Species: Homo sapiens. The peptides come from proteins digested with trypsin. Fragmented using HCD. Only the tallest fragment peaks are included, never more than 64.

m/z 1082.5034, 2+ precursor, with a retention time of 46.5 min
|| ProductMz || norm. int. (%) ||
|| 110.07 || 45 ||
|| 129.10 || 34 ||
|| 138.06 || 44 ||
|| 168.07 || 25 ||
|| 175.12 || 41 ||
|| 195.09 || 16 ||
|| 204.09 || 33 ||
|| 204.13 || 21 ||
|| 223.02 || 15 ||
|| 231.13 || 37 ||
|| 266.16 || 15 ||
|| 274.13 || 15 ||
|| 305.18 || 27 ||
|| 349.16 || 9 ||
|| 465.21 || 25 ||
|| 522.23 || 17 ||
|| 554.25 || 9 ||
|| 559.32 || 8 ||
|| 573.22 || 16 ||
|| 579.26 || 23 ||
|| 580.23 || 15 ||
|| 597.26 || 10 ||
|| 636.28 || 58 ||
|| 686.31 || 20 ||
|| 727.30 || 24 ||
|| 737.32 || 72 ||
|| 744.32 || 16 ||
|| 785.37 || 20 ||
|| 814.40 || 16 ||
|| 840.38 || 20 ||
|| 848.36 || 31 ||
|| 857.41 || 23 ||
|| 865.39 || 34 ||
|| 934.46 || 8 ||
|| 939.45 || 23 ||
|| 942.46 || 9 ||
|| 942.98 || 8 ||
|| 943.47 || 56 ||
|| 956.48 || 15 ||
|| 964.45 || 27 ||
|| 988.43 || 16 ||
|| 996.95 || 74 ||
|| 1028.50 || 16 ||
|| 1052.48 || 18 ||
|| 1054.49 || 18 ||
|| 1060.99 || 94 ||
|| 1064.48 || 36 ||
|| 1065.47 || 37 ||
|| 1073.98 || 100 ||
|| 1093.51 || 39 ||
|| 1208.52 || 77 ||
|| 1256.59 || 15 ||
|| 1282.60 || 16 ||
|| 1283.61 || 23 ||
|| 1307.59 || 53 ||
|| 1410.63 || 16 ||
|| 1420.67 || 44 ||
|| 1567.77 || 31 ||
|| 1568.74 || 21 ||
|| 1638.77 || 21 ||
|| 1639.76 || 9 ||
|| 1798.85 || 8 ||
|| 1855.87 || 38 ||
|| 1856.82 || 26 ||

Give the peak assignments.
1073.98 p-NH3 2+, 1208.52 y12, 996.95 y19 2+, 737.32 y8, 636.28 y7, 1307.59 y13, 110.07 immonium H, 1420.67 y14, 865.39 y9, 129.10 y1-H2O, 848.36 y9-NH3, 964.45 y10, 305.18 y3, 465.21 y4, 727.30 b6-NH3, 857.41 b7, 579.26 y6, 939.45 b8-NH3, 204.13 y2, 1638.77 y16, 840.38 b7-NH3, 1054.49 b9-NH3, 522.23 y5, 744.32 b6, 195.09 int. HG, 956.48 b8, 580.23 b5-NH3, 597.26 b5, 349.16 b3-NH3

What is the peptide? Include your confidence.
[Carbamyl]-KHGC[Carbamidomethyl]AFLVDEVQTGGGC[Carbamidomethyl]TGK - high

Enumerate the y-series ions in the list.
y2, y3, y4, y5, y6, y7, y8, y9, y10, y12, y13, y14, y16 and y19.